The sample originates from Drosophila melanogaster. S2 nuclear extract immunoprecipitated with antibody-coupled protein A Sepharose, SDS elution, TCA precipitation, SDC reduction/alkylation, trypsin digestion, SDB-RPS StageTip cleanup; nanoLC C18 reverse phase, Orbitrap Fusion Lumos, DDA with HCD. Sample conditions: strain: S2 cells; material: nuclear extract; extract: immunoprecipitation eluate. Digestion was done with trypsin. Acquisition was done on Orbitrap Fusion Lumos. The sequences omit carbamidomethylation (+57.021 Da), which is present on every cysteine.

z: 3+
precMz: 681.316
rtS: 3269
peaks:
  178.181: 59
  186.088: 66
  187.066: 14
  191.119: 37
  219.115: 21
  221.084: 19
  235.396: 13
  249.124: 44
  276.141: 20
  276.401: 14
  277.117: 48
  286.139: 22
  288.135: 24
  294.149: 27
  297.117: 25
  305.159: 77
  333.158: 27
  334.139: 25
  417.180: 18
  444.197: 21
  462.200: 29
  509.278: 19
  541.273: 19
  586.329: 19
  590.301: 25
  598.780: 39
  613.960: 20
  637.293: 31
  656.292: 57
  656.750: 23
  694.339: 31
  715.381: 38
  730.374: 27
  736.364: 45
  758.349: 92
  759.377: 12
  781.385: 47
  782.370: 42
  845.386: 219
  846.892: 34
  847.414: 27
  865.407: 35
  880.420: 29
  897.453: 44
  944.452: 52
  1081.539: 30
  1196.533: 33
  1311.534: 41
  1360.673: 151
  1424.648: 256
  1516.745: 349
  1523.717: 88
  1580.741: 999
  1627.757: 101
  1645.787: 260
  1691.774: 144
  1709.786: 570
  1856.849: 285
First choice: GGAFEGVIDDHVSPFGYM[Oxidation]K
Match probability: 0.99
Modifications: oxidation on M18; Calculated mass: 2040.9251 Da; Share of listed intensity explained: 79%; Bond coverage: 11 of 18; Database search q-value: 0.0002; From protein: AT21416p (Past1, Q8T8W3); Measured neutral mass: 2040.926 Da; Order taken from the database: G1-A3, D10-H11, P14-Y17, M18-K19
Fragment assignments: 186.09 is b3 | 191.12 is AF-CO internal | 219.12 is AF internal | 277.12 is y2-NH3 | 286.14 is EGV internal | 294.15 is y2 | 305.16 is a4 | 333.16 is b4 | 334.14 is FEG internal | 462.20 is b5 | 598.78 is y10++ | 656.29 is y11++ | 758.35 is y6 | 781.39 is y7-CH4SO | 782.37 is y14-NH3++ | 845.39 is y7 | 846.89 is y15-NH3++ | 944.45 is y8 | 1196.53 is y10 | 1424.65 is y12 | 1516.75 is y14-CH4SO | 1523.72 is y13 | 1580.74 is y14 | 1645.79 is y15-CH4SO | 1691.77 is y15-H2O | 1709.79 is y15 | 1856.85 is y16